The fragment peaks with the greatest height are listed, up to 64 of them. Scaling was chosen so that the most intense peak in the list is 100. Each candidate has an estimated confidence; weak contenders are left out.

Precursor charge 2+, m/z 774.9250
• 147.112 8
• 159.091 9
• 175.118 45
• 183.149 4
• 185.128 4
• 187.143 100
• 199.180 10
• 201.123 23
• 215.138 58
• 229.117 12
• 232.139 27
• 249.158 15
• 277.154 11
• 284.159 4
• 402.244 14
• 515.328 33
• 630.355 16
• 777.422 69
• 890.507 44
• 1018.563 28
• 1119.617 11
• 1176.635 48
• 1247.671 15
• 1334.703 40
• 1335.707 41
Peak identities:
ion	m/z
y1	175.12
y2	232.14
y4	402.24
y5	515.33
y6	630.36
y7	777.42
y8	890.51
y9	1018.56
y10	1119.62
y11	1176.64
y12	1247.67
y13	1334.70
b2	215.14
b3-H2O	284.16
a2	187.14
internal LA	185.13
internal LS	201.12
internal DL	229.12
y13 iso1	1335.71
Proposed peptide: TLSAGTQIFDLAVGR 0.99
Modified residues: none
Monoisotopic mass: 1547.8308 Da
Precursor error: +3.0 ppm
Share of listed intensity explained: 92%
Cleavages seen: 12 of 14

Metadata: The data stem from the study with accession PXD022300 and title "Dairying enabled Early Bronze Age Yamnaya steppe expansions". The protease used was trypsin. The measurements were made on Q Exactive HF.